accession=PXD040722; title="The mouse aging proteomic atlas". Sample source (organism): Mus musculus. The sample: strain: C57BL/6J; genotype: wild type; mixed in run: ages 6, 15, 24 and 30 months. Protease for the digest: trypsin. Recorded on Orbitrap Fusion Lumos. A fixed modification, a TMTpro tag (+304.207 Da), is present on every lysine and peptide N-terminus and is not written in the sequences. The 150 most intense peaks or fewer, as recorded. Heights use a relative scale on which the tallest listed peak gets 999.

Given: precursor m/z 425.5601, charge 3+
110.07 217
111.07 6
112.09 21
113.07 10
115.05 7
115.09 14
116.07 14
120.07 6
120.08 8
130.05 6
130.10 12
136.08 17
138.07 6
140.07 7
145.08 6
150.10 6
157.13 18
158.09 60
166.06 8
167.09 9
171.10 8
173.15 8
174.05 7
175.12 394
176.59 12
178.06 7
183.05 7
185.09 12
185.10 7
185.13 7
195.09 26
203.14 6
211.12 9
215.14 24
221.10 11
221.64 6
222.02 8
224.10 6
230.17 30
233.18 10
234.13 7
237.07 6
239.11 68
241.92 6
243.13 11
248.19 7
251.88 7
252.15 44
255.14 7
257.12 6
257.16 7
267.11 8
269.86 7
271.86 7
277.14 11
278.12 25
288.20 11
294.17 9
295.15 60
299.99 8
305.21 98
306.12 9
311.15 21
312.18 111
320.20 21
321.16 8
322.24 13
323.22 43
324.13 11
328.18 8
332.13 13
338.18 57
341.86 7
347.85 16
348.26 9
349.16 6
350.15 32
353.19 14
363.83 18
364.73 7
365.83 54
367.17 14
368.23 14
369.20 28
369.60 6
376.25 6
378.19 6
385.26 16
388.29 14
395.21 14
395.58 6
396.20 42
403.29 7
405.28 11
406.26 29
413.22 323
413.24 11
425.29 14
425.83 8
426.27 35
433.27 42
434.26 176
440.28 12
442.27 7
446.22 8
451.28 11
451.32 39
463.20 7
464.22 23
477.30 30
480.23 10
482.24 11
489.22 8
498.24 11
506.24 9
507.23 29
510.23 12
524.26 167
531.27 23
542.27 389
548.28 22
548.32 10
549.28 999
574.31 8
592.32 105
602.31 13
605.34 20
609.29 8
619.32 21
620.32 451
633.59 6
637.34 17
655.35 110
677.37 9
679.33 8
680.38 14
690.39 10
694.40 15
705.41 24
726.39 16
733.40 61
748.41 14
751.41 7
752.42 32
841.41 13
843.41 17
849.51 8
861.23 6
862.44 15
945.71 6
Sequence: EDALETHR
Reliability: 99%
Modified residues: only the fixed ones | Precursor error: -0.2 ppm | Explained intensity: 73% | From protein: Zinc finger and BTB domain containing 16 (Zbtb16, Q3UQ17) | Species: Mus musculus | Order not shown by the fragments: none
Explained peaks:
* 175.12 = y1
* 312.18 = y2
* 413.22 = y3
* 542.27 = y4
* 655.35 = y5
* 328.18 = y5²⁺
* 726.39 = y6
* 841.41 = y7
* 434.26 = b1
* 549.28 = b2
* 620.32 = b3
* 733.40 = b4
* 862.44 = b5
* 158.09 = y1-NH3
* 294.17 = y2-H2O
* 295.15 = y2-NH3
* 395.21 = y3-H2O
* 396.20 = y3-NH3
* 524.26 = y4-H2O
* 637.34 = y5-H2O
* 531.27 = b2-H2O
* 602.31 = b3-H2O
* 406.26 = a1
* 592.32 = a3
* 705.41 = a4
* 157.13 = internal-AL-CO
* 185.13 = internal-AL
* 211.12 = internal-TH-CO
* 215.14 = internal-LE-CO
* 221.10 = internal-TH-H2O
* 239.11 = internal-TH
* 243.13 = internal-LE
* 110.07 = Imm-H
* 112.09 = Imm-R-NH3
* 305.21 = intact tag
* 111.07 = Imm-H isotope